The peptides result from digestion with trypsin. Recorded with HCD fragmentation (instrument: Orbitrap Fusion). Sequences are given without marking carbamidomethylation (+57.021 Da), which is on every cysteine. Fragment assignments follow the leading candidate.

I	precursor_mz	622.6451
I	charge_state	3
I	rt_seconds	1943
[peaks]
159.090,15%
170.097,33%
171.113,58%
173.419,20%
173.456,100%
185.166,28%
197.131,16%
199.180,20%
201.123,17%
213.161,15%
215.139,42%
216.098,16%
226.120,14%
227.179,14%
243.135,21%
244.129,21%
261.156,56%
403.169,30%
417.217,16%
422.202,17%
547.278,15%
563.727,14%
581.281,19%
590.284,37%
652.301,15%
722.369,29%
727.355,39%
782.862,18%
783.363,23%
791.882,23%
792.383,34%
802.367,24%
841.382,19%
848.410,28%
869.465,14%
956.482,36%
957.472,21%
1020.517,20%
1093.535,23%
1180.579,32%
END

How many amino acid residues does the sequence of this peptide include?
Number of residues: 16.

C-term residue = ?
The residue is lysine (K).

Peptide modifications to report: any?
The answer is no.

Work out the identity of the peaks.
y2 261.156; y6 722.369; y7 869.465; y8 956.482; y9 1093.535; y9^2 547.278; y10 1180.579; y12^2 727.355; y13^2 791.882; y14^2 848.410; b2 171.113; y2-NH3 244.129; y13-H2O^2 782.862; y13-NH3^2 783.363; y13^2+i 792.383

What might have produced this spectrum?
#1 AVIECLSHSFFNSLNK, probability 99%